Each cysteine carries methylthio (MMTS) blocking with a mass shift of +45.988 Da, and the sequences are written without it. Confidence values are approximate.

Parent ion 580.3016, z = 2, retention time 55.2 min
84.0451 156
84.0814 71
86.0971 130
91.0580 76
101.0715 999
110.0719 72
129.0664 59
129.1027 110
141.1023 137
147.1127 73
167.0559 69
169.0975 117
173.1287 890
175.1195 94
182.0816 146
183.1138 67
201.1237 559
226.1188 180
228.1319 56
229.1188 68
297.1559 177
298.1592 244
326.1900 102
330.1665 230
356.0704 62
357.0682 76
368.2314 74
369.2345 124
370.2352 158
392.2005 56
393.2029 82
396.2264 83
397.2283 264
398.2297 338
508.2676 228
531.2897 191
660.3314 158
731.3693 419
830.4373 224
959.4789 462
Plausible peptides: {"TVEVAEGEAVR": "99%"}
Modified residues: none
Calculated mass: 1158.5881 Da
Precursor error: +0.5 ppm
Intensity explained: 45%
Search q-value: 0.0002
From protein: Protein LYRIC (MTDH, Q86UE4)
Species: Homo sapiens
Order not shown by the fragments: T1-V2, G7-V10
Peak identities:
84.0451 → immonium E-H2O
173.1287 → a(2)
175.1195 → y(1)
183.1138 → b(2)-H2O
201.1237 → b(2)
229.1188 → int(VE)
330.1665 → b(3)
531.2897 → y(5)
660.3314 → y(6)
731.3693 → y(7)
830.4373 → y(8)
959.4789 → y(9)

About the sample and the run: Species: Homo sapiens. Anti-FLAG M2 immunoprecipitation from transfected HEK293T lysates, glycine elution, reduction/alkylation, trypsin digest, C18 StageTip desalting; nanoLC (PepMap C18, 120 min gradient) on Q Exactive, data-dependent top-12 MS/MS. Recorded for this sample: strain: HEK293T; material: cells (anti-FLAG immunoprecipitate); treatment: empty vector control; time: 48 h after transfection; extract: glycine eluate, trypsin digest. Digestion of the proteins employed trypsin. Acquired on Q Exactive with HCD.